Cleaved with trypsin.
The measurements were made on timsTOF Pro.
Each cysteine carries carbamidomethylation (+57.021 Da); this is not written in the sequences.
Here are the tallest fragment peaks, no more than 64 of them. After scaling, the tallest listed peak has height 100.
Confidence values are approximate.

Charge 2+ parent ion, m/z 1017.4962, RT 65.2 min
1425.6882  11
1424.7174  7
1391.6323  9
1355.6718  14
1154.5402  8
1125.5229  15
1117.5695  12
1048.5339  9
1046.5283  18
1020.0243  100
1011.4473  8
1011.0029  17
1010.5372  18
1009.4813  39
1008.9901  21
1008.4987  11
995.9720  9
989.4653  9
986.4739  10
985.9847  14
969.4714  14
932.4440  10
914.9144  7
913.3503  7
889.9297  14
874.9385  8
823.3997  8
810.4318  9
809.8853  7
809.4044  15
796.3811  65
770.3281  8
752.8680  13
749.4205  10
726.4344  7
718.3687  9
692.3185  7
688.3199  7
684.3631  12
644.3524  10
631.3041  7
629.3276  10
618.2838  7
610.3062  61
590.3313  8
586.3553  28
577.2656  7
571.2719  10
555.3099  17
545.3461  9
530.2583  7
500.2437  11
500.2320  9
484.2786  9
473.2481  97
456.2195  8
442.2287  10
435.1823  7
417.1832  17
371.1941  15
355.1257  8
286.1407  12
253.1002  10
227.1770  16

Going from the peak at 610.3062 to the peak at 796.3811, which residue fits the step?
The separation is 186.0749, consistent with tryptophan (W) at residue mass 186.0793.

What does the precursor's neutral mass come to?
Subtract 1.00728 from the m/z and multiply the result by 2: 2032.978 Da.

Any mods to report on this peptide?
No modification to report.

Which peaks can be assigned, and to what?
b3	286.1407
b4	417.1832
y4-NH3	456.2195
y4	473.2481
b5	530.2583
y5	610.3062
y12++	752.8680
y6	796.3811
y13++	809.4044
y14++	874.9385
y15++	932.4440
parent-H2O++	1008.4987
parent-NH3++	1008.9901
y8	1046.5283
y9	1117.5695
b10	1125.5229
y11	1391.6323

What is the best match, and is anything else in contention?
GLDMLINCAHIWHPSNR
Posterior probability: 99%